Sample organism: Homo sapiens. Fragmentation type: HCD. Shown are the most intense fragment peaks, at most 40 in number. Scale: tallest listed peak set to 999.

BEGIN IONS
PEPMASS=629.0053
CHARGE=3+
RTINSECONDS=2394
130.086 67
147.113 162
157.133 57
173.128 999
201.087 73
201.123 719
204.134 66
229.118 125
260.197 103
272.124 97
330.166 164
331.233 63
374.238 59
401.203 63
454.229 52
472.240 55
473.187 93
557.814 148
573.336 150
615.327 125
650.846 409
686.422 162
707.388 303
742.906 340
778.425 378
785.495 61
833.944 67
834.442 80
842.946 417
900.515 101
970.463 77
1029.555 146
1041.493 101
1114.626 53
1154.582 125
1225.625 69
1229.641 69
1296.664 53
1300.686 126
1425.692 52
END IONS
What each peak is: 147.113 is y1, 260.197 is y2, 331.233 is y3, 1114.626 is y10, 557.814 is y10^2, 1229.641 is y11, 615.327 is y11^2, 1300.686 is y12, 650.846 is y12^2, 707.388 is y13^2, 742.906 is y14^2, 778.425 is y15^2, 842.946 is y16^2, 201.123 is b2, 330.166 is b3, 401.203 is b4, 472.240 is b5, 130.086 is y1-NH3, 833.944 is y16-H2O^2, 454.229 is b5-H2O, 173.128 is a2, 201.087 is internal EA, 272.124 is internal EAA, 834.442 is y16-H2O^2 isotope
Suggested sequence: SLEAAIADAEQRGELAIK
Assignment confidence: high, 99%
Mods: none
Elemental formula: C80H137N23O29
Bonds covered: 10 of 17
Source protein: Keratin, type II cytoskeletal 8 (KRT8, P05787)
Position in protein: 330-347
Protein's organism: Homo sapiens
Measured neutral mass: 1883.994 Da